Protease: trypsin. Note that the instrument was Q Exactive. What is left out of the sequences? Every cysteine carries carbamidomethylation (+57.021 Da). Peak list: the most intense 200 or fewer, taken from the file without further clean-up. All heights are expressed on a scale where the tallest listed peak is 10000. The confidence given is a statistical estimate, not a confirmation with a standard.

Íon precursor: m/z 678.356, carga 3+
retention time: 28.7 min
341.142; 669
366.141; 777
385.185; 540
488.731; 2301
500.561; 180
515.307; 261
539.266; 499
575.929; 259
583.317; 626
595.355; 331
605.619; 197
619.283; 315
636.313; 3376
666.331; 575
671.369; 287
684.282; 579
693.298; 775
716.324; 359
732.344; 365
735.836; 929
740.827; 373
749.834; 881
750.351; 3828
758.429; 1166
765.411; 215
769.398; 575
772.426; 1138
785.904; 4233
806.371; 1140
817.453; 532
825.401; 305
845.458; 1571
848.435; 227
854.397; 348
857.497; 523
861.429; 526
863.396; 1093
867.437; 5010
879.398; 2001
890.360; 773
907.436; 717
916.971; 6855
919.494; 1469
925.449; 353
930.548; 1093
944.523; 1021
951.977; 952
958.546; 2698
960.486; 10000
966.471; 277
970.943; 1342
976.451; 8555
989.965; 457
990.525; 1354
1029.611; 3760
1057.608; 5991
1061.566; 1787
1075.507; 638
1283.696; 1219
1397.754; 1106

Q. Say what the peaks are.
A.
960.486	y16²⁺
976.451	y8
916.971	y15²⁺
1057.608	b9
867.437	y14²⁺
785.904	y13²⁺
750.351	y6
1029.611	a9
636.313	y5
958.546	b8
488.731	y8²⁺
879.398	y7
845.458	b7
1283.696	b11
1397.754	b12
930.548	a8
951.977	y16-NH3²⁺
1075.507	y9
539.266	y4
732.344	y6-H2O
595.355	int(PREIV)
619.283	y5-NH3
848.435	b15²⁺

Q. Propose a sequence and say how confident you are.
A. ISVYPREIVPENPNSYR
How sure: 0.99
Likely interfering peptide: MYAAFTGQPLEK (2+, m/z 678.34): y7 772.426, y8 919.494, y9 990.525, y10 1061.566